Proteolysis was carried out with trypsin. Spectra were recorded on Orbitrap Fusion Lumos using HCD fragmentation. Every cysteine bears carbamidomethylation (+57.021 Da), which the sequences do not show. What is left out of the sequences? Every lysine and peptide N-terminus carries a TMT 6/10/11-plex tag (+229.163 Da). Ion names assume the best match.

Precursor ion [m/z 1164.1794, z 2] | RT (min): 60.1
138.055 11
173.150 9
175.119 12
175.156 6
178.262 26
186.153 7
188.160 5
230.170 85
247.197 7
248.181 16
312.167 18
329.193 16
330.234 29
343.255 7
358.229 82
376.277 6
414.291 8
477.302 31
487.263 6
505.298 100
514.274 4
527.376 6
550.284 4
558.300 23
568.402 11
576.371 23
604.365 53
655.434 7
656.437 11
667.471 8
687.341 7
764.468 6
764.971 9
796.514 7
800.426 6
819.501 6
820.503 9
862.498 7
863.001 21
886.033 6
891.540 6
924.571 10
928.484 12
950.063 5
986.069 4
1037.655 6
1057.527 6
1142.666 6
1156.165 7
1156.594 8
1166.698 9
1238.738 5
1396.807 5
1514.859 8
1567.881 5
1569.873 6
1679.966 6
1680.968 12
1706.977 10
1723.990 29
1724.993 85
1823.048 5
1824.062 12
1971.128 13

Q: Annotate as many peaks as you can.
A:
175.119	y1 +R
329.193	y3 +PG
487.263	y5 +GT
558.300	y6 +A
687.341	y7 +E
800.426	y8 +I
928.484	y9 +Q
1057.527	y10 +E
1156.594	y11 +V
1723.990	y14 +PIK
862.498	y14++
1823.048	y15 +V
358.229	b1 +Q
505.298	b2 +F
604.365	b3 +V
764.468	b9++
312.167	y3-NH3
1706.977	y14-NH3
1824.062	b12-NH3
330.234	a1
477.302	a2
576.371	a3
568.402	internal PIK
667.471	internal VPIK
796.514	internal PIKVE
924.571	internal PIKVEQ
230.170	intact tag
764.971	b9++ M+1

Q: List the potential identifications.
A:
- QFVPIKVEQIEAGTPGR (confidence 99%)

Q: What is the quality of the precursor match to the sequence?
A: m/z (calc) = 1164.1780; error = +1.2 ppm.

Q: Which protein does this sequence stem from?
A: Thioredoxin reductase 1, cytoplasmic (A0A8C2M8P0), residues 388 to 404 (shared; other genes: 2).

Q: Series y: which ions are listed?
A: y1, y3, y5, y6, y7, y8, y9, y10, y11, y14 and y15.